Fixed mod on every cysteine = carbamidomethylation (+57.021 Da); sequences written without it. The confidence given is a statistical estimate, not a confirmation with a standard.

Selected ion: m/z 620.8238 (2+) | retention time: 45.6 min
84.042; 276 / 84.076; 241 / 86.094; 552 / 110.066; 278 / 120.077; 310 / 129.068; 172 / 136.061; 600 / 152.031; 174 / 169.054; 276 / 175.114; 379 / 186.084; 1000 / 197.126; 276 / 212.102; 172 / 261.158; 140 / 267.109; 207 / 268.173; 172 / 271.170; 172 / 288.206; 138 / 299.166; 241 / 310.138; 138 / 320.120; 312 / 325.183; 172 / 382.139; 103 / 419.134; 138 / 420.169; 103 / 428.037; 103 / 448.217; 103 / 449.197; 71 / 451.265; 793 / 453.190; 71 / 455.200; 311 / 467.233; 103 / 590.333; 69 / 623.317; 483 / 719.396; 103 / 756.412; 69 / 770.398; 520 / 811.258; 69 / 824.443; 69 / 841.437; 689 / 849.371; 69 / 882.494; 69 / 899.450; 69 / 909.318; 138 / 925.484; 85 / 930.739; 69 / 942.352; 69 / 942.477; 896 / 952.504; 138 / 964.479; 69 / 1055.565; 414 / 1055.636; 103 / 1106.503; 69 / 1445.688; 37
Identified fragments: y1 +R = 175.11 | y2 +I = 288.21 | y3 +Y = 451.27 | y5 +GD = 623.32 | y6 +F = 770.40 | y7 +A = 841.44 | y8 +T = 942.48 | y9 +L = 1055.57 | b2 +GQ = 186.08 | b3 +L = 299.17 | y8-NH3 = 925.48 | a3 = 271.17 | FGD internal = 320.12 | imm L/I = 86.09
Top candidate: GQLTAFGDYIR
Certainty: 0.99
PTMs: none
Chemical formula: C56H85N15O17
Theoretical neutral mass: 1239.6248 Da
Share of listed intensity explained: 53%
Bonds covered: 8 of 10
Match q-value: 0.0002
Order not fixed by the main ion series: G1-Q2, G7-D8

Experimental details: Proteolysis: trypsin.